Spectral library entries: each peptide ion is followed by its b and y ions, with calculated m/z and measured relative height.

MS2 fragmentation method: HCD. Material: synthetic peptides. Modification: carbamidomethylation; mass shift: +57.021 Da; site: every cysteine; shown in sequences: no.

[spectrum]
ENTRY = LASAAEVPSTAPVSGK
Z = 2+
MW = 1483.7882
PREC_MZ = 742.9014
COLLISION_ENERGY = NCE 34
m/e	abundance	assignment
147.113	140	y1+
185.128	143	b2+
204.134	65	y2+
272.160	124	b3+
291.166	172	y3+
343.198	81	b4+
414.235	60	b5+
422.232	27	y9++
487.287	680	y5+
543.277	107	b6+
558.325	115	y6+
686.359	56	y15++
746.404	64	y8+
843.457	999	y9+
942.525	141	y10+
1071.568	71	y11+
1142.605	58	y12+

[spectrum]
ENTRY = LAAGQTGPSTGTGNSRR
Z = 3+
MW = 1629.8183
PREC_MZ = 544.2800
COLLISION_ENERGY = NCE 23
m/e	abundance	assignment
185.128	292	b2+
256.166	83	b3+
313.187	23	b4+
441.246	42	b5+
516.763	48	y10++
542.293	39	b6+
545.273	358	y11++
595.797	338	y12++
659.827	120	y13++
688.337	388	y14++
723.856	999	y15++
759.374	263	y16++

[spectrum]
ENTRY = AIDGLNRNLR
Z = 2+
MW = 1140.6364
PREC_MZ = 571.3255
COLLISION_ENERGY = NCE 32
m/e	abundance	assignment
175.119	159	y1+
185.128	60	b2+
288.203	12	y2+
300.155	17	b3+
336.699	9	y5++
357.177	18	b4+
393.241	9	y6++
402.246	30	y3+
421.751	999	y7++
470.261	11	b5+
479.265	49	y8++
535.807	11	y9++
672.390	8	y5+
740.405	16	b7+
854.448	27	b8+
957.522	11	y8+
967.532	46	b9+

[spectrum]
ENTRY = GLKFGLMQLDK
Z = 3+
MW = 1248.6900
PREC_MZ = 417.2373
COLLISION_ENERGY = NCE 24
m/e	abundance	assignment
147.113	225	y1+
171.113	115	b2+
188.116	5	y3++
252.145	43	y4++
262.140	337	y2+
299.208	24	b3+
308.694	17	b6++
317.665	228	y5++
374.207	23	y6++
374.215	23	b7++
375.224	554	y3+
438.244	9	b8++
446.276	250	b4+
476.252	27	y8++
503.282	808	y4+
540.299	770	y9++
616.382	999	b6+
634.323	703	y5+
747.407	153	y6+
747.422	153	b7+
804.428	109	y7+
875.481	29	b8+
951.497	118	y8+

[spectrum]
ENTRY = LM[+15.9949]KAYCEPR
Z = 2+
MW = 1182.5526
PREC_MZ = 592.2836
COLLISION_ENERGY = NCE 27
m/e	abundance	assignment
175.119	23	y1+
261.127	557	b2+
272.172	640	y2+
389.222	140	b3+
401.214	69	y3+
460.259	176	b4+
462.224	675	y7++
535.742	552	y8++
561.245	217	y4+
623.322	60	b5+
724.308	638	y5+
783.353	32	b6+
795.345	867	y6+
912.395	204	b7+
923.440	999	y7+
1070.476	14	y8+

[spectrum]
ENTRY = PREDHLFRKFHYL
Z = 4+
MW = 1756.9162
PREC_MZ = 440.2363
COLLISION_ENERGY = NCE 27
m/e	abundance	assignment
127.584	2	b2++
132.102	138	y1+
192.106	2	b3++
249.619	93	b4++
254.161	31	b2+
295.165	198	y2+
318.148	185	b5++
351.186	14	b8+++
374.690	41	b6++
375.219	4	y8+++
383.204	67	b3+
393.884	3	b9+++
420.905	92	y9+++
432.224	17	y3+
442.907	7	b10+++
448.225	5	b7++
459.247	76	y10+++
488.593	999	b11+++
498.231	300	b4+
502.261	12	y11+++
505.782	150	y7++
526.275	24	b8++
542.948	316	b12+++
554.295	15	y12+++
562.324	184	y8++
590.323	8	b9++
630.854	30	y9++
635.290	60	b5+
663.857	10	b10++
707.388	5	y5+
732.386	32	b11++
748.374	6	b6+
1010.557	3	y7+

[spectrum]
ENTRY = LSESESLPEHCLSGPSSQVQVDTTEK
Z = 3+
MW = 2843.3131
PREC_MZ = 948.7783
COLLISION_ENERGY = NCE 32
m/e	abundance	assignment
147.113	275	y1+
201.123	377	b2+
276.155	177	y2+
330.166	182	b3+
377.203	191	y3+
478.251	576	y4+
593.278	677	y5+
659.828	237	y12++
692.346	640	y6+
820.405	999	y7+
919.473	680	y8+
936.941	374	y17++
1047.532	213	y9+
1049.989	695	y19++
1106.531	272	y20++
1134.564	367	y10+
1221.596	308	y11+
1258.084	256	y23++
1375.670	397	y13+
1462.702	280	y14+

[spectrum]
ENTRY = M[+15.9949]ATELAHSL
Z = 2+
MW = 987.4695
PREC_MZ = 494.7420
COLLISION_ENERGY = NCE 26
m/e	abundance	assignment
110.071	101	imm H
132.102	30	y1+
219.080	932	b2+
219.134	163	y2+
270.661	13	y5++
320.127	115	b3+
356.193	264	y3+
385.679	58	b7++
427.230	330	y4+
429.195	141	b8++
449.170	57	b4+
540.314	352	y5+
562.254	35	b5+
633.291	54	b6+
669.357	432	y6+
770.404	999	y7+
841.441	270	y8+
857.382	10	b8+

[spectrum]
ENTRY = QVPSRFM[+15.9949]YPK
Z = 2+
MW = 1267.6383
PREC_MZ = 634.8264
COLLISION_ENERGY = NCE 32
m/e	abundance	assignment
147.113	164	y1+
228.134	286	b2+
244.166	531	y2+
407.229	57	y3+
521.263	609	y8++
554.264	30	y4+
570.797	79	y9++
862.424	48	b7+
944.466	88	y7+
1025.487	189	b8+
1041.519	999	y8+

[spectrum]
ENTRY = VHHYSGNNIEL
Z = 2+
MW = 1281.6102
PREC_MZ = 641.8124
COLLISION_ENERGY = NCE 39
m/e	abundance	assignment
132.102	371	y1+
237.135	530	b2+
261.145	68	y2+
312.648	98	b5++
341.159	52	b6++
374.194	999	b3+
398.180	489	b7++
455.202	545	b8++
537.257	313	b4+
624.289	134	b5+
681.310	161	b6+
795.353	660	b7+
909.396	967	b8+
1022.480	59	b9+

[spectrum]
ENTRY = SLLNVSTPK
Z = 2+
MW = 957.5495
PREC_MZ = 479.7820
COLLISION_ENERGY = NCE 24
m/e	abundance	assignment
147.113	11	y1+
201.123	634	b2+
244.166	128	y2+
314.207	123	b3+
323.182	2	y6++
345.213	89	y3+
379.724	216	y7++
428.250	48	b4+
432.245	190	y4+
436.266	50	y8++
527.319	41	b5+
531.314	161	y5+
614.351	14	b6+
645.357	573	y6+
715.398	10	b7+
758.441	999	y7+
871.525	9	y8+

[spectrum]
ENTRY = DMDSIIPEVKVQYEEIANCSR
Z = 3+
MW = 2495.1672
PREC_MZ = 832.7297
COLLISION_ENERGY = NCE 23
m/e	abundance	assignment
175.119	12	y1+
247.075	51	b2+
262.151	12	y2+
362.102	58	b3+
422.182	11	y3+
449.134	108	b4+
536.225	57	y4+
562.218	174	b5+
571.251	11	y9++
607.262	88	y5+
675.302	123	b6+
720.346	40	y6+
748.862	36	y12++
798.396	41	y13++
849.388	51	y7+
862.917	16	y14++
888.922	15	b15++
911.444	999	y15++
945.464	9	b16++
967.986	375	y16++
978.431	32	y8+
1024.528	49	y17++
1068.044	52	y18++
1125.557	49	y19++
1141.494	43	y9+
1227.629	8	b11+
1269.553	42	y10+
1355.688	9	b12+
1368.621	35	y11+
1496.716	14	y12+